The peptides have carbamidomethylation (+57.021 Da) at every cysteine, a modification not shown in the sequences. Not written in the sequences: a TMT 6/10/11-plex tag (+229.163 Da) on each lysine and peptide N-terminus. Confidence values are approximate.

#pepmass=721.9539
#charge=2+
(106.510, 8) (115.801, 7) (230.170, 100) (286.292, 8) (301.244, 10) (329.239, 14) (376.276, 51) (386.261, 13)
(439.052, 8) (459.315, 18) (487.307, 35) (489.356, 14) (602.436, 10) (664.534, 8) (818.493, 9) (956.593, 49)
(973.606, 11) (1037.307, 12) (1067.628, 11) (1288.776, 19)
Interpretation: VGTPGAELLK (99%)
Modifications: only the fixed ones | Chemical formula: C60[13C]8H117N13[15N]2O18 | Monoisotopic mass: 1441.8910 Da | Mass error: +1.5 ppm | Share of listed intensity explained: 78% | Organism: Homo sapiens | Neutral mass: 1441.893 Da | Termini: one end was not made by the enzyme
Ion assignments: 230.170 [tag ion] | 301.244 [a1] | 329.239 [b1] | 376.276 [y1] | 386.261 [b2] | 459.315 [a3] | 487.307 [b3] | 489.356 [y2] | 602.436 [y3] | 956.593 [y7] | 1067.628 [b9]

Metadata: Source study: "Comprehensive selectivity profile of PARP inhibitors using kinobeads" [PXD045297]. Origin (species): Homo sapiens. Recorded for this sample: material: lysate mix of HEK293, K-562, HepG2 cells and placenta; method: kinobeads pull-down, TMT labelled. Cleaved with trypsin.